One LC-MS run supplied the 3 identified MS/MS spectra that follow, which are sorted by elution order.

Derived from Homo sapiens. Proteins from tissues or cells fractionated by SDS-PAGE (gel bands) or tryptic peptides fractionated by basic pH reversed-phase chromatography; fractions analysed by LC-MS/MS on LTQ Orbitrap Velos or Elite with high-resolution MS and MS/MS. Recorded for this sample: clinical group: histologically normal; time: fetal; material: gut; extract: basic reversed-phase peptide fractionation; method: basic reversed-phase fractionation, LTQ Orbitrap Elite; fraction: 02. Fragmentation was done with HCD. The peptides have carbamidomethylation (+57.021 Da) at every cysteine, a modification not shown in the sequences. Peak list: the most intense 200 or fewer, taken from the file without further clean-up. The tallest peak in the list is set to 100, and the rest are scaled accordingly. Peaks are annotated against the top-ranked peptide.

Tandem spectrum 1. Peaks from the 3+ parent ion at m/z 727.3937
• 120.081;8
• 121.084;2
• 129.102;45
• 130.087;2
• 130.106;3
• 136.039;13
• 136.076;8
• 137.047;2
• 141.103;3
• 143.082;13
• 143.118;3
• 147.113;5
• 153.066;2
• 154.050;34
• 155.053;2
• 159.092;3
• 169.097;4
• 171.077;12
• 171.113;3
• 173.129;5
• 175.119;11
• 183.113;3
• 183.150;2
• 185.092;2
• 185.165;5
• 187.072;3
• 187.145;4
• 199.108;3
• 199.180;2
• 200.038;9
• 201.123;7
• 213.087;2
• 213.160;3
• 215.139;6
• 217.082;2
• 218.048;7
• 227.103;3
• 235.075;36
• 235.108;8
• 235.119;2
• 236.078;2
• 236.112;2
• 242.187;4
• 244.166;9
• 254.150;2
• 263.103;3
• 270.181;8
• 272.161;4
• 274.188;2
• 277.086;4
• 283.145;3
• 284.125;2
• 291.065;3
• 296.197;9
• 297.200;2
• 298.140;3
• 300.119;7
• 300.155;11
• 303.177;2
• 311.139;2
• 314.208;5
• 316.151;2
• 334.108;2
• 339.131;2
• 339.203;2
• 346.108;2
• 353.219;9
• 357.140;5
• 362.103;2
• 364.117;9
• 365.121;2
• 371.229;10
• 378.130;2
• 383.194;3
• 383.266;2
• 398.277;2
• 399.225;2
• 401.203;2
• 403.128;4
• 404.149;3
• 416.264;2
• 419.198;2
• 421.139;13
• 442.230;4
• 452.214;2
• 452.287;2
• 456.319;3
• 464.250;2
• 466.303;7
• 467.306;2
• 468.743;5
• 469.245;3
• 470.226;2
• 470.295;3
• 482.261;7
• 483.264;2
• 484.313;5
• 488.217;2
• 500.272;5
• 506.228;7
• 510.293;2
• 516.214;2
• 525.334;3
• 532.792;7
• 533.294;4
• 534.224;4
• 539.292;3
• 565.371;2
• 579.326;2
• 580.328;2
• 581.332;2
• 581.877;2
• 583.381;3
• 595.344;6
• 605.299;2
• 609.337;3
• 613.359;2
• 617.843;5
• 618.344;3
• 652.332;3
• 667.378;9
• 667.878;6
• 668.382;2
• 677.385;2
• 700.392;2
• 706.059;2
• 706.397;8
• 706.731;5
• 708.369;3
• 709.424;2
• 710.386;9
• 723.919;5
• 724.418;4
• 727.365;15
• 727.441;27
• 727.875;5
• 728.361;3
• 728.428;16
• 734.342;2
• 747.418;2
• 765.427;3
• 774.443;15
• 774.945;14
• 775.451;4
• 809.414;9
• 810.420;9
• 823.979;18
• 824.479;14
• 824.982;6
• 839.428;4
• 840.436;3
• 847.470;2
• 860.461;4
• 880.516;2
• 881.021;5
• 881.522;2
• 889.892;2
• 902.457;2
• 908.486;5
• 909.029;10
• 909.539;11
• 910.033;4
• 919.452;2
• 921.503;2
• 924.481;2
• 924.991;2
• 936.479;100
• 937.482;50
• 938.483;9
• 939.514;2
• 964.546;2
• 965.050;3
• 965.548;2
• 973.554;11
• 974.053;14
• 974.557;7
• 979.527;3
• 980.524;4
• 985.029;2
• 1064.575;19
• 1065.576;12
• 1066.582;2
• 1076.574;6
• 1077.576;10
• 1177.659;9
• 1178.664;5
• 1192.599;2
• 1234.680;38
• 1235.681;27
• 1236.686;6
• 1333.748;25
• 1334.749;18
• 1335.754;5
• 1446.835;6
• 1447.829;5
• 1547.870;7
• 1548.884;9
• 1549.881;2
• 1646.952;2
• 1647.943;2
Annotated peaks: 175.119 = y1 +R, 274.188 = y2 +V, 609.337 = y5 +TYA, 710.386 = y6 +T, 839.428 = y7 +E, 936.479 = y8 +P, 468.743 = y8(2+), 1064.575 = y9 +K, 532.792 = y9(2+), 1177.659 = y10 +L, 1234.680 = y11 +G, 617.843 = y11(2+), 1333.748 = y12 +V, 667.378 = y12(2+), 1446.835 = y13 +I, 723.919 = y13(2+), 1547.870 = y14 +T, 774.443 = y14(2+), 1646.952 = y15 +V, 823.979 = y15(2+), 880.516 = y16(2+) +I, 909.029 = y17(2+) +G, 973.554 = y18(2+) +E, 235.075 = b2 +SM(+15.99), 364.117 = b3 +E, 421.139 = b4 +G, 534.224 = b5 +I, 734.342 = b7 +VT, 919.452 = y8-NH3, 964.546 = y18-H2O(2+), 171.077 = b2-CH4SO, 300.119 = b3-CH4SO, 346.108 = b3-H2O, 357.140 = b4-CH4SO, 403.128 = b4-H2O, 470.226 = b5-CH4SO, 516.214 = b5-H2O, 939.514 = b10-CH4SO, 506.228 = a5, 706.059 = prec-CH4SO(3+), 143.118 = internal GI-CO, 171.113 = internal GI, 173.129 = internal VT-CO, 183.113 = internal VT-H2O, 185.165 = internal IV-CO, 187.072 = internal EG, 187.145 = internal TI-CO, 199.108 = internal PE-CO, 201.123 = internal VT, 213.160 = internal IV, 215.139 = internal TI, 227.103 = internal PE, 235.108 = internal YA, 242.187 = internal LK, 270.181 = internal GIV, 277.086 = internal M(+15.99)E, 296.197 = internal IVT-H2O, 300.155 = internal EGI, 314.208 = internal IVT, 334.108 = internal M(+15.99)EG, 371.229 = internal GIVT, 383.266 = internal IVGL, 398.277 = internal VGLK, 399.225 = internal EGIV, 136.076 = imm Y, 236.078 = b2 isotope, 236.112 = internal YA isotope, 297.200 = internal IVT-H2O isotope, 365.121 = b3 isotope, 469.245 = y8(2+) isotope, 533.294 = y9(2+) isotope, 618.344 = y11(2+) isotope, 667.878 = y12(2+) isotope, 668.382 = y12(2+) 2nd isotope, 724.418 = y13(2+) isotope, 774.945 = y14(2+) isotope, 775.451 = y14(2+) 2nd isotope, 824.479 = y15(2+) isotope, 824.982 = y15(2+) 2nd isotope, 840.436 = y7 isotope, 909.539 = y17(2+) isotope, 910.033 = y17(2+) 2nd isotope, 937.482 = y8 isotope, 938.483 = y8 2nd isotope, 965.050 = y18-H2O(2+) isotope, 965.548 = y18-H2O(2+) 2nd isotope, 974.053 = y18(2+) isotope, 974.557 = y18(2+) 2nd isotope, 1065.576 = y9 isotope, 1066.582 = y9 2nd isotope, 1178.664 = y10 isotope, 1235.681 = y11 isotope, 1236.686 = y11 2nd isotope, 1334.749 = y12 isotope, 1335.754 = y12 2nd isotope, 1447.829 = y13 isotope, 1548.884 = y14 isotope, 1549.881 = y14 2nd isotope, 1647.943 = y15 isotope
Sequence: SM(+15.99)EGIVTIVGLKPETTYAVR - 99%

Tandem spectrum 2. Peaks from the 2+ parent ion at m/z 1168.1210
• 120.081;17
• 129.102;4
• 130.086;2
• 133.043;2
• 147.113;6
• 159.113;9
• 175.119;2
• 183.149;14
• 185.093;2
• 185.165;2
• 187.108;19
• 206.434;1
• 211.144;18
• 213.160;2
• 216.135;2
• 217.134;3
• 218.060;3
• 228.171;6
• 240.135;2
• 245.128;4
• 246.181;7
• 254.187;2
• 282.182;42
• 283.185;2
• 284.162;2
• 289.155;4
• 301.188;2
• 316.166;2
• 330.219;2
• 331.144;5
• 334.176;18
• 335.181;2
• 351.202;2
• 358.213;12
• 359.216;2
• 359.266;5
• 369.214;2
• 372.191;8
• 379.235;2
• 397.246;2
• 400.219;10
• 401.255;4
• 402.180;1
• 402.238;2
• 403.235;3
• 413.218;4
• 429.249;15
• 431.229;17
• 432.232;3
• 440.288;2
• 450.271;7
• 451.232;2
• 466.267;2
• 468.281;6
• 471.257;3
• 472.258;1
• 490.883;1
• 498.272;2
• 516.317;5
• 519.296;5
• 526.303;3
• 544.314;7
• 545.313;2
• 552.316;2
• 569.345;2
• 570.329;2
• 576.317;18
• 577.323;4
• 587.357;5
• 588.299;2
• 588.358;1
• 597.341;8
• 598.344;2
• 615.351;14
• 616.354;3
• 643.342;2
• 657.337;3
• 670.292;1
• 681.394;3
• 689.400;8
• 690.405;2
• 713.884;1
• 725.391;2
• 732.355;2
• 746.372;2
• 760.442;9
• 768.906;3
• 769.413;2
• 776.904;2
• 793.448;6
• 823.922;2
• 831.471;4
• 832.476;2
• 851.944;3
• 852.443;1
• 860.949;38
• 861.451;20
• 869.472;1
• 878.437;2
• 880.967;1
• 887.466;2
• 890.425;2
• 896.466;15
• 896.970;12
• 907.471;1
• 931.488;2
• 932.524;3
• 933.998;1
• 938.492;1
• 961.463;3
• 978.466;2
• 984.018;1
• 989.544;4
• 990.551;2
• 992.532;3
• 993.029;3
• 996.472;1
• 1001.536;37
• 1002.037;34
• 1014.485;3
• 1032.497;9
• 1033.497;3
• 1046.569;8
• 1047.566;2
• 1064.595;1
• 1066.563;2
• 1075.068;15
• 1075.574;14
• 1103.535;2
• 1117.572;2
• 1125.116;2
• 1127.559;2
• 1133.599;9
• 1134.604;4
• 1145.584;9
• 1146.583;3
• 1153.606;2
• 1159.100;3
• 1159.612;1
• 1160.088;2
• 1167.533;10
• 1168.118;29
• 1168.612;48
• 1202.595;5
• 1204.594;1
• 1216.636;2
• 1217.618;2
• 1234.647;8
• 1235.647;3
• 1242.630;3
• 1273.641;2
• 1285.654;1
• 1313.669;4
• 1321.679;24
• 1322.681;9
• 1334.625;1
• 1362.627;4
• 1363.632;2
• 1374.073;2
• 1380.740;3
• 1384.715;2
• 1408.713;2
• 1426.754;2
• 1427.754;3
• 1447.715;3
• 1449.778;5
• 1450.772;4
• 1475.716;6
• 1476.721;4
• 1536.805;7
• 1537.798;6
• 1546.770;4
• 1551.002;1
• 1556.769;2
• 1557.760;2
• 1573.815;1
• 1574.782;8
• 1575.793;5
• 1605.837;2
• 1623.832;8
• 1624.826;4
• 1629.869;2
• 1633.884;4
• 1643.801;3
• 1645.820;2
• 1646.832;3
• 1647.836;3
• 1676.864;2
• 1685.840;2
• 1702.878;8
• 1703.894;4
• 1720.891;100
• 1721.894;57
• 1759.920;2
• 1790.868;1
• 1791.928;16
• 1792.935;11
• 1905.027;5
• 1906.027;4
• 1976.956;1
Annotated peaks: 147.113 = y1 +K, 246.181 = y2 +V, 359.266 = y3 +L, 519.296 = y4 +C, 576.317 = y5 +G, 689.400 = y6 +L, 760.442 = y7 +A, 831.471 = y8 +A, 932.524 = y9 +T, 989.544 = y10 +G, 1046.569 = y11 +G, 1133.599 = y12 +S, 1234.647 = y13 +T, 1321.679 = y14 +S, 1449.778 = y15 +K, 725.391 = y15(2+), 1536.805 = y16 +S, 768.906 = y16(2+), 1623.832 = y17 +S, 1720.891 = y18 +P, 860.949 = y18(2+), 1791.928 = y19 +A, 896.466 = y19(2+), 1905.027 = y20 +L, 1001.536 = y21(2+) +P, 1075.068 = y22(2+) +F, 187.108 = b2 +SV, 334.176 = b3 +F, 431.229 = b4 +P, 544.314 = b5 +L, 615.351 = b6 +A, 1646.832 = b18, 823.922 = b18(2+), 1759.920 = b19 +L, 129.102 = y1-H2O, 130.086 = y1-NH3, 228.171 = y2-H2O, 1216.636 = y13-H2O, 1217.618 = y13-NH3, 1605.837 = y17-H2O, 1702.878 = y18-H2O, 851.944 = y18-H2O(2+), 887.466 = y19-H2O(2+), 992.532 = y21-H2O(2+), 1066.563 = y22-NH3(2+), 316.166 = b3-H2O, 413.218 = b4-H2O, 526.303 = b5-H2O, 597.341 = b6-H2O, 159.113 = a2, 403.235 = a4, 516.317 = a5, 587.357 = a6, 1168.118 = prec(2+), 183.149 = internal PL-CO, 185.093 = internal PS, 211.144 = internal PL, 216.135 = internal SK, 217.134 = internal FP-CO, 218.060 = internal GC, 245.128 = internal FP, 282.182 = internal PLA, 331.144 = internal LGC, 358.213 = internal FPL, 369.214 = internal LAPS, 379.235 = internal PLAP, 400.219 = internal PSSK, 402.180 = internal ALGC, 429.249 = internal FPLA, 466.267 = internal PLAPS, 588.299 = internal PSSKST, 120.081 = imm F, 133.043 = imm C(cam), 283.185 = internal PLA isotope, 335.181 = b3 isotope, 359.216 = internal FPL isotope, 432.232 = b4 isotope, 545.313 = b5 isotope, 577.323 = y5 isotope, 588.358 = a6 isotope, 598.344 = b6-H2O isotope, 616.354 = b6 isotope, 690.405 = y6 isotope, 769.413 = y16(2+) isotope, 832.476 = y8 isotope, 852.443 = y18-H2O(2+) isotope, 861.451 = y18(2+) isotope, 896.970 = y19(2+) isotope, 990.551 = y10 isotope, 993.029 = y21-H2O(2+) isotope, 1002.037 = y21(2+) isotope, 1047.566 = y11 isotope, 1075.574 = y22(2+) isotope, 1134.604 = y12 isotope, 1168.612 = prec(2+) isotope, 1235.647 = y13 isotope, 1322.681 = y14 isotope, 1450.772 = y15 isotope, 1537.798 = y16 isotope, 1624.826 = y17 isotope, 1647.836 = b18 isotope, 1703.894 = y18-H2O isotope, 1721.894 = y18 isotope, 1792.935 = y19 isotope, 1906.027 = y20 isotope
Sequence: SVFPLAPSSKSTSGGTAALGCLVK - 99%
Probable second peptide in the scan: VLATTGCPGVSTQGLTPFTVTTK (2+), giving 213.160 = b2, 793.448 = y7, 1064.595 = y10, 1380.740 = y13, 1633.884 = y16

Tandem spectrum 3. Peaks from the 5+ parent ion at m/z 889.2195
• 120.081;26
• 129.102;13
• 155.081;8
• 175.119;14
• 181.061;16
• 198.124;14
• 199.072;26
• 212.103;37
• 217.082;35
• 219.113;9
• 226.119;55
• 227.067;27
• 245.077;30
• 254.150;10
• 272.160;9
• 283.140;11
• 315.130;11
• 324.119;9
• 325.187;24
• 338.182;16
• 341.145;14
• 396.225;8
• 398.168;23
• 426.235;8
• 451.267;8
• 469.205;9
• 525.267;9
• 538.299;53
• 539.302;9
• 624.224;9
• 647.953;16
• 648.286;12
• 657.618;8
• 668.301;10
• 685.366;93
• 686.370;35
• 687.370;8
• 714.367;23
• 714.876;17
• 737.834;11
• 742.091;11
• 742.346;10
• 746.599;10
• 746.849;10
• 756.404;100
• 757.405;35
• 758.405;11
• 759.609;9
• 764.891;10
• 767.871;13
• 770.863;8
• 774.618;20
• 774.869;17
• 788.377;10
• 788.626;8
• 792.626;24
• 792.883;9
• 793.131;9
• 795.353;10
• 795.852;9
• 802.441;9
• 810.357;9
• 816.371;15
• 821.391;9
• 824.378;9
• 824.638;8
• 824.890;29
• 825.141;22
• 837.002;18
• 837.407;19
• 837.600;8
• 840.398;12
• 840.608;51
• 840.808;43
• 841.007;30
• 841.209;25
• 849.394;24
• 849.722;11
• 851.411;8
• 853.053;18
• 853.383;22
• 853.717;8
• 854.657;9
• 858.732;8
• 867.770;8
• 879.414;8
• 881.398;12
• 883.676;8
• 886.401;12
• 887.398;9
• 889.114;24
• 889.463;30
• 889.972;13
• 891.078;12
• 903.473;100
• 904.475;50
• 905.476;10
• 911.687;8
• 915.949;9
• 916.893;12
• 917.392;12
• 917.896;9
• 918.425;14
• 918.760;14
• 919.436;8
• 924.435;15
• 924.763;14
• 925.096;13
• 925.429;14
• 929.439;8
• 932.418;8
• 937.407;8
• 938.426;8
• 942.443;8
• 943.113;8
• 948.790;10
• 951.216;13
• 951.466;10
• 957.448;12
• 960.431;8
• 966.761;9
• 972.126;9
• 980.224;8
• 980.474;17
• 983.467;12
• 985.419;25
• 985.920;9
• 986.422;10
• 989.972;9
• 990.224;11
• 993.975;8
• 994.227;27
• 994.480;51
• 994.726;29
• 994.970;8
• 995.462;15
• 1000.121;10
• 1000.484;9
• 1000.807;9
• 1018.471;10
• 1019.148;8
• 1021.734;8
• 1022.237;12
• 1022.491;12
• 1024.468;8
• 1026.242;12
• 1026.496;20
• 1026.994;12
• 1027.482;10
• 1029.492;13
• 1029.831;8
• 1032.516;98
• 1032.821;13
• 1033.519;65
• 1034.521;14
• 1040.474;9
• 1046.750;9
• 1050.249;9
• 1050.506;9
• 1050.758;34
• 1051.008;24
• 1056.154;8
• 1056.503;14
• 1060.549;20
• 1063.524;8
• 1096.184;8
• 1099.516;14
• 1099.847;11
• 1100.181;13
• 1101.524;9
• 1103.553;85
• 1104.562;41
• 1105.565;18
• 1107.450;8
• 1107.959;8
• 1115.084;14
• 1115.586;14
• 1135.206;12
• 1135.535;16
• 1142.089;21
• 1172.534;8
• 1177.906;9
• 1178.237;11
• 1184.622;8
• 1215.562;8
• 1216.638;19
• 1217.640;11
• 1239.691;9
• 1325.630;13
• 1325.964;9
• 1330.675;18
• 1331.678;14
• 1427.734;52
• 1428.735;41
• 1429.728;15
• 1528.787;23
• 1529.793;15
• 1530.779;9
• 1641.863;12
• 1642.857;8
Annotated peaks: 175.119 = y1 +R, 338.182 = y2 +Y, 451.267 = y3 +L, 538.299 = y4 +S, 685.366 = y5 +F, 756.404 = y6 +A, 903.473 = y7 +F, 1032.516 = y8 +E, 1103.553 = y9 +A, 1216.638 = y10 +L, 1330.675 = y11 +N, 1427.734 = y12 +P, 714.367 = y12(2+), 1528.787 = y13 +T, 764.891 = y13(2+), 1641.863 = y14 +I, 1115.084 = y19(2+), 245.077 = b2 +ED, 1040.474 = b10, 1107.450 = b20(2+), 227.067 = b2-H2O, 324.119 = b3-H2O, 624.224 = b6-H2O, 217.082 = a2, 283.140 = internal PQG, 315.130 = internal GDAA, 325.187 = internal PNL, 341.145 = internal DPQ, 396.225 = internal PNLA, 398.168 = internal DPQG, 426.235 = internal ITPN, 469.205 = internal PQGDA, 525.267 = internal PNLAE, 120.081 = imm F, 539.302 = y4 isotope, 686.370 = y5 isotope, 687.370 = y5 2nd isotope, 757.405 = y6 isotope, 758.405 = y6 2nd isotope, 904.475 = y7 isotope, 905.476 = y7 2nd isotope, 1033.519 = y8 isotope, 1034.521 = y8 2nd isotope, 1104.562 = y9 isotope, 1105.565 = y9 2nd isotope, 1107.959 = b20(2+) isotope, 1115.586 = y19(2+) isotope, 1217.640 = y10 isotope, 1331.678 = y11 isotope, 1428.735 = y12 isotope, 1429.728 = y12 2nd isotope, 1529.793 = y13 isotope, 1642.857 = y14 isotope
Sequence: EDPQGDAAQKTDTSHHDQDHPTFNKITPNLAEFAFSLYR - 90%